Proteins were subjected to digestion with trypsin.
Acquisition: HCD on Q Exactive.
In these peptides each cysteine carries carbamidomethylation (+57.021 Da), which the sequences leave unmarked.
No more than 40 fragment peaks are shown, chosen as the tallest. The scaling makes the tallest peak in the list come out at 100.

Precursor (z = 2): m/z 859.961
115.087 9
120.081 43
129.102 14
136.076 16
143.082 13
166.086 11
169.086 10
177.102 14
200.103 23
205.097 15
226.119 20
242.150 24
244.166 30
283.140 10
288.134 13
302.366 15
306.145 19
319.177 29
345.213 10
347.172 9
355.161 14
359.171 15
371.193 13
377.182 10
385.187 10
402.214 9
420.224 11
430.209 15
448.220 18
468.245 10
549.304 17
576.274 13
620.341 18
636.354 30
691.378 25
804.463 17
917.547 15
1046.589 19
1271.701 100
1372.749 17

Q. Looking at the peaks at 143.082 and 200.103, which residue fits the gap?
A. It works out to 57.021, which fits glycine (G) (residue mass 57.021).

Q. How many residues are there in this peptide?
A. The peptide is 17 residues long.

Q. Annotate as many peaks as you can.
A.
| m/z | ion |
|---|---|
| 244.166 | y2 |
| 345.213 | y3 |
| 549.304 | y5 |
| 620.341 | y6 |
| 691.378 | y7 |
| 804.463 | y8 |
| 917.547 | y9 |
| 1046.589 | y10 |
| 1271.701 | y12 |
| 636.354 | y12(2+) |
| 1372.749 | y13 |
| 143.082 | b2 |
| 200.103 | b3 |
| 347.172 | b4 |
| 448.220 | b5 |
| 129.102 | y1-18 |
| 430.209 | b5-18 |
| 115.087 | a2 |
| 319.177 | a4 |
| 420.224 | a5 |
| 177.102 | GF-28 internal |
| 205.097 | GF internal |
| 226.119 | PQ internal |
| 288.134 | GFT-18 internal |
| 306.145 | GFT internal |
| 355.161 | PQE internal |
| 371.193 | QEL internal |
| 377.182 | AGFT internal |
| 468.245 | PQEL internal |
| 120.081 | imm(F) |

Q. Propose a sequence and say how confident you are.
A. AAGFTPQELLAAGFTPK
ID confidence: 99%
Competing matches: n/a

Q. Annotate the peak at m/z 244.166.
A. m/z 244.166 is assigned as y2, that is, the last 2 residues (PK), charge 1+.

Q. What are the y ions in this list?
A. y2, y3, y5, y6, y7, y8, y9, y10, y12 and y13.

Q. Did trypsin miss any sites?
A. No site was missed.